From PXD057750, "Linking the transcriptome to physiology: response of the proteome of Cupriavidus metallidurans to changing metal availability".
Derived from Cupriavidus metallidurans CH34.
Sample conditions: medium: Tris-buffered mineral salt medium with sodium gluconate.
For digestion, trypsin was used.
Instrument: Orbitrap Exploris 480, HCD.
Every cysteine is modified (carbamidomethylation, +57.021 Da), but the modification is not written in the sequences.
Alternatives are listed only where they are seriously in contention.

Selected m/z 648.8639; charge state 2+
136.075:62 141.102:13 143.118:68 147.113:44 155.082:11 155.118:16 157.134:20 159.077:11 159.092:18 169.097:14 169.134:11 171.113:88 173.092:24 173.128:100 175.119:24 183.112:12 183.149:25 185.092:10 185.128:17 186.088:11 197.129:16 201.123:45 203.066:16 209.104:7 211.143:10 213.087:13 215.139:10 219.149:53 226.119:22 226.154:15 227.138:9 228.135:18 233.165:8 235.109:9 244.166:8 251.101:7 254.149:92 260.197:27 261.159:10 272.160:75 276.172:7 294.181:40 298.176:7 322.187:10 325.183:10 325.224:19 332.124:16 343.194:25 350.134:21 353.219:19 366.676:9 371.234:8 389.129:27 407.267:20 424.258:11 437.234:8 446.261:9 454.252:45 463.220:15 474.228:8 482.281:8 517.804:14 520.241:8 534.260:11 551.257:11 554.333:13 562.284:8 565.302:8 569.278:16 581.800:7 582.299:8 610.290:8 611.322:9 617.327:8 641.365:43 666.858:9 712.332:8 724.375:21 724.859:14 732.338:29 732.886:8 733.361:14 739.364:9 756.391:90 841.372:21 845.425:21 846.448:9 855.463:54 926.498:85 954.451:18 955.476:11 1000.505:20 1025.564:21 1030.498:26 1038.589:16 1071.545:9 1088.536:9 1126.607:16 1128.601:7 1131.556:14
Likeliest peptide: VATVAVN(deam)SFLFK
Conf.: very high, 99%
Calculated mass: 1295.7125 Da; Explained intensity: 40%; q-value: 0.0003; From protein: Thioesterase Protein (yciA, Q1LRF0); Organism: Cupriavidus metallidurans; Neutral mass: 1295.713 Da; Order taken from the database: V1-A2
Fragment ions: 254.149 = b3-H2O, 756.391 = y6, 171.113 = b2, 926.498 = y8, 272.160 = b3, 143.118 = a2, 855.463 = y7, 147.113 = y1, 641.365 = y5, 294.181 = y2, 1025.564 = y9, 350.134 = int. N(deam)SF, 407.267 = y3, 353.219 = b4-H2O, 1126.607 = y10, 332.124 = int. N(deam)SF-H2O, 463.220 = int. N(deam)SFL, 554.333 = y4, 424.258 = b5-H2O, 739.364 = y6-NH3, 244.166 = a3, 276.172 = y2-H2O